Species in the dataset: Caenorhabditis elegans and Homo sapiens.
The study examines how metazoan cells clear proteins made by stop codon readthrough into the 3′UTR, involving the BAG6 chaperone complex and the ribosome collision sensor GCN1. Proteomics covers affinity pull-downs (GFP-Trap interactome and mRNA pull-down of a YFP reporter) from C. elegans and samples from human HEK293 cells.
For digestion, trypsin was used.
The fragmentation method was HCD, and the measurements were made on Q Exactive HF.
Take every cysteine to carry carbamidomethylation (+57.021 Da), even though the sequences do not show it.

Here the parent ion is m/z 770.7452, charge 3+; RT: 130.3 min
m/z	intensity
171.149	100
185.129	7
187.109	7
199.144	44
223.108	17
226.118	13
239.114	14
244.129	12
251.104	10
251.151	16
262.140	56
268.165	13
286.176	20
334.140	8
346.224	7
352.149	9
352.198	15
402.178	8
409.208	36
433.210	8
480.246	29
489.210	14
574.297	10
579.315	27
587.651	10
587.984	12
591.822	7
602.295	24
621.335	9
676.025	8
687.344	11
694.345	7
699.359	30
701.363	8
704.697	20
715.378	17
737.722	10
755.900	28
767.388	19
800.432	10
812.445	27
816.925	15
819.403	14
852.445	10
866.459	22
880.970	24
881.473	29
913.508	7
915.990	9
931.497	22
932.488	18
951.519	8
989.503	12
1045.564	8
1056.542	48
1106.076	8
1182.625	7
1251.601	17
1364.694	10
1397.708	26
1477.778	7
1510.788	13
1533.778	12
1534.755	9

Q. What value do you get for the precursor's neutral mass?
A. By the relation M = (m/z − 1.00728) × 3, M is 2309.214 Da.

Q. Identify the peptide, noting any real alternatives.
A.
- VVSYTHLLPTRYSVDVAFDK (confidence 99%)

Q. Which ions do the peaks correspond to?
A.
a2	171.149
internal VS	187.109
b2	199.144
internal SY-28	223.108
internal TH	239.114
y2-18	244.129
internal SY	251.104
internal HL	251.151
y2	262.140
b3-18	268.165
b3	286.176
internal AFD	334.140
internal SYT	352.149
internal THL	352.198
internal YTH	402.178
y3	409.208
internal DVAF	433.210
y4	480.246
internal SYTH	489.210
y5	579.315
b6	687.344
y6	694.345
y12^2	699.359
y18^3	704.697
y19^3	737.722
y13^2	755.900
b7	800.432
y14^2	812.445
b15^2	866.459
y15^2	880.970
y15^2 isotope	881.473
b8	913.508
b16^2	915.990
y16^2	931.497
b17^2	951.519
y18^2	1056.542
y19^2	1106.076
y12	1397.708
y13	1510.788